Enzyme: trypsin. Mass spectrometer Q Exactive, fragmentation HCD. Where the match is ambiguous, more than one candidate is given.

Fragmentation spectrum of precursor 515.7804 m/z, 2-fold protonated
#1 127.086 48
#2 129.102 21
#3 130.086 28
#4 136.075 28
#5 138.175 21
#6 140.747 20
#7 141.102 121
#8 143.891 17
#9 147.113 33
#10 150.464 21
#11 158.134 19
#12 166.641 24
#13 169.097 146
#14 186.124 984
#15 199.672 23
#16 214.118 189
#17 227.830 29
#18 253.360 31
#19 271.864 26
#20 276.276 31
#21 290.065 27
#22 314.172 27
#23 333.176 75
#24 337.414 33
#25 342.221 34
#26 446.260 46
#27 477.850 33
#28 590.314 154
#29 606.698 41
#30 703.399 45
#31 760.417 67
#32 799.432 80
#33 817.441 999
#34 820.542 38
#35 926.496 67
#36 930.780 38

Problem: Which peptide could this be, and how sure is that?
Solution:
* NVGGLGSLGEK, probability 99%

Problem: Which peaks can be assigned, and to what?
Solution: y9+ at 817.441, a2+ at 186.124, b2+ at 214.118, y6+ at 590.314, y9-H2O+ at 799.432, y3+ at 333.176, y8+ at 760.417, y4+ at 446.260, y7+ at 703.399, y1+ at 147.113, y1-NH3+ at 130.086, y1-H2O+ at 129.102

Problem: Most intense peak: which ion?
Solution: The peak at m/z 817.441 is the ion y9+, which here means the last 9 residues (GGLGSLGEK), charge 1+.

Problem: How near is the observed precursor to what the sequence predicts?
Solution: Theoretical m/z 515.7800; mass error +0.8 ppm.